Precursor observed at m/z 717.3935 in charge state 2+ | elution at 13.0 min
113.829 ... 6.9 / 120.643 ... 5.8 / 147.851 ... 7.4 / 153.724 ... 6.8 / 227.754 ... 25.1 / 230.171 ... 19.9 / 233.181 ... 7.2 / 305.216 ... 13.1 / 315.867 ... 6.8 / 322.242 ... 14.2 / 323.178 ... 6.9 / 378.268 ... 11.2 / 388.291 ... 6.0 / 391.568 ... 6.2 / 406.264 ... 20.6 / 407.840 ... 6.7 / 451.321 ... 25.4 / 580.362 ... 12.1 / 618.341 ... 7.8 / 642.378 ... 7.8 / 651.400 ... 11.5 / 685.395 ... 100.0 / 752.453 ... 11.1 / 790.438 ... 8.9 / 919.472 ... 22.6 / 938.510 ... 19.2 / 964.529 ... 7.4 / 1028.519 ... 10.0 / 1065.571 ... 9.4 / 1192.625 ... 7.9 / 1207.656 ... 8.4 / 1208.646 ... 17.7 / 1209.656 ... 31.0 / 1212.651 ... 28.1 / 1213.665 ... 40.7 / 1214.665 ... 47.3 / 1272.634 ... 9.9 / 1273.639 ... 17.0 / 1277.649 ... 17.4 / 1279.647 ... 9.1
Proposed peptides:
1. [+304.2071]-TM[+15.9949]ETAEK[+304.2071] (almost certain)
Modifications: a TMTpro tag on the N-terminus, oxidation on M2 and a TMTpro tag on K7; Elemental formula: C48[13C]14H106N10[15N]4O21S; Calculated mass: 1432.7729 Da; Mass error: -0.3 ppm; Explained intensity: 38%; Bonds covered: 5 of 6; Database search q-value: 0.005; Protein: SURP and G-patch domain-containing protein 2 (SUGP2, Q8IX01)
Labelled peaks:
113.829 ... 6.9 <unknown> / 120.643 ... 5.8 <unknown> / 147.851 ... 7.4 <unknown> / 153.724 ... 6.8 <unknown> / 227.754 ... 25.1 <unknown> / 230.171 ... 19.9 <unknown> / 233.181 ... 7.2 <unknown> / 305.216 ... 13.1 <tag ion> / 315.867 ... 6.8 <unknown> / 322.242 ... 14.2 <unknown> / 323.178 ... 6.9 <unknown> / 378.268 ... 11.2 <a1> / 388.291 ... 6.0 <unknown> / 391.568 ... 6.2 <unknown> / 406.264 ... 20.6 <b1> / 407.840 ... 6.7 <unknown> / 451.321 ... 25.4 <y1> / 580.362 ... 12.1 <y2> / 618.341 ... 7.8 <b3-CH4SO> / 642.378 ... 7.8 <unknown> / 651.400 ... 11.5 <y3> / 685.395 ... 100.0 <precursor-CH4SO++> / 752.453 ... 11.1 <y4> / 790.438 ... 8.9 <unknown> / 919.472 ... 22.6 <b6-CH4SO> / 938.510 ... 19.2 <unknown> / 964.529 ... 7.4 <y6-CH4SO> / 1028.519 ... 10.0 <y6> / 1065.571 ... 9.4 <unknown> / 1192.625 ... 7.9 <unknown> / 1207.656 ... 8.4 <unknown> / 1208.646 ... 17.7 <unknown> / 1209.656 ... 31.0 <unknown> / 1212.651 ... 28.1 <unknown> / 1213.665 ... 40.7 <unknown> / 1214.665 ... 47.3 <unknown> / 1272.634 ... 9.9 <unknown> / 1273.639 ... 17.0 <unknown> / 1277.649 ... 17.4 <unknown> / 1279.647 ... 9.1 <unknown>

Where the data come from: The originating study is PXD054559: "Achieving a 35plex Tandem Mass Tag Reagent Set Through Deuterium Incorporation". The analysed material came from Homo sapiens. Experimental condition: material: cells. Digest: trypsin. For these spectra the fragmentation method was HCD.